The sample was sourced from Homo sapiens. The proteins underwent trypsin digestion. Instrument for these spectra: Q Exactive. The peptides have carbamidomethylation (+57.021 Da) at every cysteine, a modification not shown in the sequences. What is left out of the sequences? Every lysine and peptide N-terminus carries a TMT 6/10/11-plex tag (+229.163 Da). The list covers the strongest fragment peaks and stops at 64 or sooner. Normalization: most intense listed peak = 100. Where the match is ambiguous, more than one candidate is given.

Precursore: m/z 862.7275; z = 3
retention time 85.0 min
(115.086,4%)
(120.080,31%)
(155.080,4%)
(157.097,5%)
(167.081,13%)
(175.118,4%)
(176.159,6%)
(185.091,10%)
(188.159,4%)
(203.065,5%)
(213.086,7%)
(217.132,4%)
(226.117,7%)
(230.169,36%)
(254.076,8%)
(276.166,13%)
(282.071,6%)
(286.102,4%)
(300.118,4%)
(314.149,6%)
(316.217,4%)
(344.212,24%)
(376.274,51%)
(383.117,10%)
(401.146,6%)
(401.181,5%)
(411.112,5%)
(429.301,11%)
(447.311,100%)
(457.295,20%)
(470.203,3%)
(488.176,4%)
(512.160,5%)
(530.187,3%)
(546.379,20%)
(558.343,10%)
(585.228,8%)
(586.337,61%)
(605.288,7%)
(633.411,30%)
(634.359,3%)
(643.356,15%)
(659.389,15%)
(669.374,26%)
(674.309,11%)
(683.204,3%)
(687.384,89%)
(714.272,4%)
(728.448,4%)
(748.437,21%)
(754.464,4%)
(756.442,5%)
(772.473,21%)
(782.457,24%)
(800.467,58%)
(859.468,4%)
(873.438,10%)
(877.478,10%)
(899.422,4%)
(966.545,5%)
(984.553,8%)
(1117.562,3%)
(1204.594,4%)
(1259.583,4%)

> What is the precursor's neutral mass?
2585.161 Da, the result of (m/z minus 1.00728) times 3.

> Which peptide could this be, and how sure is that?
1. NLETLPSFS(ph)S(ph)DEEDSVAK [85%]
2. NLETLPS(ph)FSS(ph)DEEDSVAK [5%]
3. NLETLPS(ph)FS(ph)SDEEDSVAK [5%]
The doubt is over which residue is modified.

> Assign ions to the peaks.
447.311 → y(2)
687.384 → b(4)
586.337 → b(3)
800.467 → b(5)
376.274 → y(1)
230.169 → cleaved tag
120.080 → immonium F
633.411 → y(4)
669.374 → b(4)-H2O
782.457 → b(5)-H2O
344.212 → b(1)
772.473 → a(5)
748.437 → y(5)
546.379 → y(3)
457.295 → b(2)
659.389 → a(4)
167.081 → internal-PS-H2O
429.301 → a(2)
877.478 → y(6)
558.343 → a(3)
185.091 → internal-PS
984.553 → b(7)
966.545 → b(7)-H2O
203.065 → internal-DS
157.097 → internal-PS-CO
316.217 → a(1)
859.468 → y(6)-H2O

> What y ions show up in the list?
y1, y2, y3, y4, y5 and y6.

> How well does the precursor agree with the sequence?
We calculate m/z 862.7270, so the error is +0.5 ppm.

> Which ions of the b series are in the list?
b1, b2, b3, b4, b5 and b7.